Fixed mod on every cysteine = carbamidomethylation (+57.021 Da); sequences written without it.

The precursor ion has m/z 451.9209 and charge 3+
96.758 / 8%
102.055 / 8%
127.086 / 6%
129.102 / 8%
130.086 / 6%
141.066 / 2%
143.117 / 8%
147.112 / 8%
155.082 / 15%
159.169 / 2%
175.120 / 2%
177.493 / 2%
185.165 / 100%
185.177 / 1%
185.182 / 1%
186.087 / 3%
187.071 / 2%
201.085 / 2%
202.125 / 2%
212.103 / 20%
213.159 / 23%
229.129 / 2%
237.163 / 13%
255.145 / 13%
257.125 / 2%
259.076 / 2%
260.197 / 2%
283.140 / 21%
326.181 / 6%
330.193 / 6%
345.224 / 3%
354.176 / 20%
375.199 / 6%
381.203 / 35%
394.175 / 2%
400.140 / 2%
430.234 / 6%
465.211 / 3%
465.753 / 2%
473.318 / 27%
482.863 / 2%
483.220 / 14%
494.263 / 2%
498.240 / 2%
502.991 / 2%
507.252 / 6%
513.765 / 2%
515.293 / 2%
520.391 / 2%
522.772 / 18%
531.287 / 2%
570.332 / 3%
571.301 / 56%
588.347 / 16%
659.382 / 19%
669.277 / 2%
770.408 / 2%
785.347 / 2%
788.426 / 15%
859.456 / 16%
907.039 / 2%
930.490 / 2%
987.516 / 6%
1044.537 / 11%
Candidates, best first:
* VIPGGAAEADGRLK: 0.99
Monoisotopic mass: 1352.7412 Da; Mass error: -0.3 ppm; Intensity explained: 85%; Backbone bonds with an ion: 11 of 13
Matched peaks: E immonium at 102.055, internal PG-CO at 127.086, y1-H2O at 129.102, y1-NH3 at 130.086, y1 at 147.112, internal PG at 155.082, a2 at 185.165, internal GGA at 186.087, internal AD at 187.071, internal AE at 201.085, internal PGG at 212.103, b2 at 213.159, y4 2+ at 237.163, internal GGAA at 257.125, y2 at 260.197, internal PGGA at 283.140, y6 2+ at 330.193, internal PGGAA at 354.176, y12 3+ at 381.203, y8 2+ at 430.234, y9 2+ at 465.753, y4 at 473.318, internal PGGAAE at 483.220, y10 2+ at 494.263, y11-H2O 2+ at 513.765, y11 2+ at 522.772, y5-H2O at 570.332, y12 2+ at 571.301, y5 at 588.347, y6 at 659.382, y7-H2O at 770.408, y7 at 788.426, y8 at 859.456, y9 at 930.490, y10 at 987.516, y11 at 1044.537

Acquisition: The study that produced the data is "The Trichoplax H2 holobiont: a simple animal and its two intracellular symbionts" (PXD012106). Taxonomy: Trichoplax sp. H2. The proteins were cleaved with trypsin. The instrument in this experiment was Q Exactive; ions were fragmented by HCD.